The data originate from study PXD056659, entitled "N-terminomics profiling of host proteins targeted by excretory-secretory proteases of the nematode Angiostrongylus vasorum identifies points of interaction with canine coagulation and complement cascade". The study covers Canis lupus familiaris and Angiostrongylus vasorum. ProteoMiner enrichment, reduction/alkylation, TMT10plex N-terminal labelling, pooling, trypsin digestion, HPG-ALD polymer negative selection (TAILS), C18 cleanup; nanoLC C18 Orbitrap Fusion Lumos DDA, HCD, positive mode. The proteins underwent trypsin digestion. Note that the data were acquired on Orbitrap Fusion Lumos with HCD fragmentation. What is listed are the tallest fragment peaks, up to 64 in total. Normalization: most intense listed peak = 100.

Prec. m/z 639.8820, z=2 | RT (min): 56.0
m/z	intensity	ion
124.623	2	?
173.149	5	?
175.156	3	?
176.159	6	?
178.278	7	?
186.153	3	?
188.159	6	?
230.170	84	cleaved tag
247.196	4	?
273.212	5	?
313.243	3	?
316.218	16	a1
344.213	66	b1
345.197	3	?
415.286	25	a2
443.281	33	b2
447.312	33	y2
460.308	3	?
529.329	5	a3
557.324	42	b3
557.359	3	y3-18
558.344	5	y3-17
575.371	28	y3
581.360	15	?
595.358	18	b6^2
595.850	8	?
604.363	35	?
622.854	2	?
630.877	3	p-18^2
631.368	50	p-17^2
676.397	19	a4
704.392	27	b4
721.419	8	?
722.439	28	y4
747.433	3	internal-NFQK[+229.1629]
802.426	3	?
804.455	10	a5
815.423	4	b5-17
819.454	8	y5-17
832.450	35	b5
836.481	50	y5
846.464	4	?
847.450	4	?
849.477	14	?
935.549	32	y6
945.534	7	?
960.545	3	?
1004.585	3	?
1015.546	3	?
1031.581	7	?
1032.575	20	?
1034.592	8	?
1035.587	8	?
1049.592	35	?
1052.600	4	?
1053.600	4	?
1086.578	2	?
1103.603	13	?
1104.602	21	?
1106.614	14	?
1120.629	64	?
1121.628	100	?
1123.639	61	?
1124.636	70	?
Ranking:
* [+229.1629]-NVNFQK[+229.1629]A, probability 0.99
PTMs: a TMT 6/10/11-plex tag on the N-terminus and a TMT 6/10/11-plex tag on K6
Chemical formula: C52[13C]8H97N13[15N]2O15
Explained intensity: 52%
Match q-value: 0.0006
Measured neutral mass: 1277.749 Da